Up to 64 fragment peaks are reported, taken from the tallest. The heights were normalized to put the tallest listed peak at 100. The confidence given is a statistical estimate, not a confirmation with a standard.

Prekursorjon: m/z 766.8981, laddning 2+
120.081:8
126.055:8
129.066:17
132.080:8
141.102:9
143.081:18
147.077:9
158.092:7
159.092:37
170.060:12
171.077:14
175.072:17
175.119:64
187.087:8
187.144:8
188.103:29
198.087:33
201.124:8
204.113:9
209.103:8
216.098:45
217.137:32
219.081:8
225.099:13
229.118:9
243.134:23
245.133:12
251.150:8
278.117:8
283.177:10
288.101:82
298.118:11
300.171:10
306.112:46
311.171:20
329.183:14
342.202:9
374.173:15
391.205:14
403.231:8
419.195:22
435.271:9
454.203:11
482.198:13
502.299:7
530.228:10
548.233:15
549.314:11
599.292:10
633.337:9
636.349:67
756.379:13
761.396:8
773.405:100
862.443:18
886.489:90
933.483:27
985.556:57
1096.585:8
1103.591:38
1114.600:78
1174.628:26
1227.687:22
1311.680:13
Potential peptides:
- SSMIEVLHSNFIR	very high
Modified residues: none
Elemental formula: C67H109N19O20S
Theoretical neutral mass: 1531.7817 Da
Precursor mass error: -0.0 ppm
Intensity explained: 62%
Cleavages seen: 10 of 12
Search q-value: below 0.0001
Stretches of unproven order: F11-I12
Fragment annotation:
ion	m/z
y1	175.119
y3	435.271
y4	549.314
y5	636.349
y6	773.405
y7	886.489
y8	985.556
y9	1114.600
y10	1227.687
b2	175.072
b3	306.112
b4	419.195
b5	548.233
y1-17	158.092
y6-17	756.379
y9-18	1096.585
b3-18	288.101
b5-18	530.228
a2	147.077
a3	278.117
internal EV-28	201.124
internal MI-28	217.137
internal SM	219.081
internal HS	225.099
internal EV	229.118
internal IE	243.134
internal MI	245.133
internal LH	251.150
internal IEV	342.202
internal MIE	374.173
immonium F	120.081
Probable co-eluting peptide: NTLWQAGTDHAGIATQMVVER (3+, m/z 766.71): b2 216.098, b3 329.183, y3 403.231, y4 502.299, y5 633.337, y6 761.396, y7 862.443, y8 933.483, y10 1103.591, y11 1174.628, y12 1311.680

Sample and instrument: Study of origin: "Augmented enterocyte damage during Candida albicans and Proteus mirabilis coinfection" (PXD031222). Species in the dataset: Candida albicans and Proteus mirabilis HI4320. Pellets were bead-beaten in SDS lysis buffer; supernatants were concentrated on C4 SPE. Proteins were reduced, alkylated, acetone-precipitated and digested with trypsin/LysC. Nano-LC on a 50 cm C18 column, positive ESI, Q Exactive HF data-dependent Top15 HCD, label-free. Conditions of this sample: strain: HI4320; medium: KBM cell culture medium; treatment: none (unconditioned medium); time: 5 h. The enzyme used for digestion was trypsin. Spectrometer: Q Exactive HF.